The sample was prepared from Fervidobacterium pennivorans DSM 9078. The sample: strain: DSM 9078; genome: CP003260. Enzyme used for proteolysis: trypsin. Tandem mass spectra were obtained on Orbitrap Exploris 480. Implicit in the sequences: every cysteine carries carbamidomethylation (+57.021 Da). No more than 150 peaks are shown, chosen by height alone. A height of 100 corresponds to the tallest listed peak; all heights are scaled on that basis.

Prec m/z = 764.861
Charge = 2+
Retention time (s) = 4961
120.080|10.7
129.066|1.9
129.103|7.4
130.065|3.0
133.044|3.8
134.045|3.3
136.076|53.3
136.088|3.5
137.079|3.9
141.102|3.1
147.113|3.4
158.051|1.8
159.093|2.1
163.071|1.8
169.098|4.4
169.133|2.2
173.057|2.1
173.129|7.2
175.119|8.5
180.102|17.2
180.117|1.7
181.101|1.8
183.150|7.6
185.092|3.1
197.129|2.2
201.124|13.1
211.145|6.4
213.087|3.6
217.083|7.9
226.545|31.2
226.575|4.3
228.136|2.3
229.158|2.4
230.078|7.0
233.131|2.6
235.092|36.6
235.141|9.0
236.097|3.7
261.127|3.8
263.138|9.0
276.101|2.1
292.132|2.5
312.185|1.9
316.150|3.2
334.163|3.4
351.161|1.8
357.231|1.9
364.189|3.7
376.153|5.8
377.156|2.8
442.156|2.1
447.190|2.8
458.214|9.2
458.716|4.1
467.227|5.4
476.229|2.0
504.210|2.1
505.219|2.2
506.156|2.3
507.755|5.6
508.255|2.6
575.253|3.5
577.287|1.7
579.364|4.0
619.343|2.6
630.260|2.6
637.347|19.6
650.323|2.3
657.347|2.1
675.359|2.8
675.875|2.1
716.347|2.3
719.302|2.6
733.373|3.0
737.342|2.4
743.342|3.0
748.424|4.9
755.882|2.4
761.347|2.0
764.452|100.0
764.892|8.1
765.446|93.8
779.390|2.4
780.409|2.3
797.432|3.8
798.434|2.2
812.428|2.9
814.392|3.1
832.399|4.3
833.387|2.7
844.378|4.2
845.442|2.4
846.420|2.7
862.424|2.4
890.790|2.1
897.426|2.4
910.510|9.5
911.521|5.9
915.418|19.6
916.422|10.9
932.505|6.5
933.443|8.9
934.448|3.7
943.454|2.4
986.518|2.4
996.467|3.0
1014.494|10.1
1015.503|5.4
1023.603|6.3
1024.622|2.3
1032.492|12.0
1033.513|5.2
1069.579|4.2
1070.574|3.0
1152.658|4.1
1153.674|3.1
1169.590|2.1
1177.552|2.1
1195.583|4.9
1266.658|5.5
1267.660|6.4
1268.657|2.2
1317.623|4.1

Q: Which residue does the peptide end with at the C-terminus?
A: Aspartate, written D.

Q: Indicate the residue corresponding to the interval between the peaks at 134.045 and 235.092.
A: With a residue mass of 101.048, threonine (T) matches the gap of 101.047.

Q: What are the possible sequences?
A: APYDGAGSLTVYVTD, very strong

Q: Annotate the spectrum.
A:
mz,ion
134.05,y1
235.09,y2
334.16,y3
169.10,b2
447.19,b4
504.21,b5
575.25,b6
719.30,b8
832.40,b9
933.44,b10
1032.49,b11
1195.58,b12
217.08,y2-H2O
316.15,y3-H2O
814.39,b9-H2O
915.42,b10-H2O
1014.49,b11-H2O
1177.55,b12-H2O
141.10,a2
364.19,internal-TVY
376.15,internal-PYD
136.08,immonium Y
137.08,immonium Y isotope
236.10,y2 isotope
377.16,internal-PYD isotope
916.42,b10-H2O isotope
934.45,b10 isotope
1015.50,b11-H2O isotope

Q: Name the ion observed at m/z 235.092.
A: m/z 235.092 corresponds to y2, i.e. the last 2 residues (TD), charge 1+.

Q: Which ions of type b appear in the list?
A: b2, b4, b5, b6, b8, b9, b10, b11 and b12.

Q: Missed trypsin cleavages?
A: No missed sites.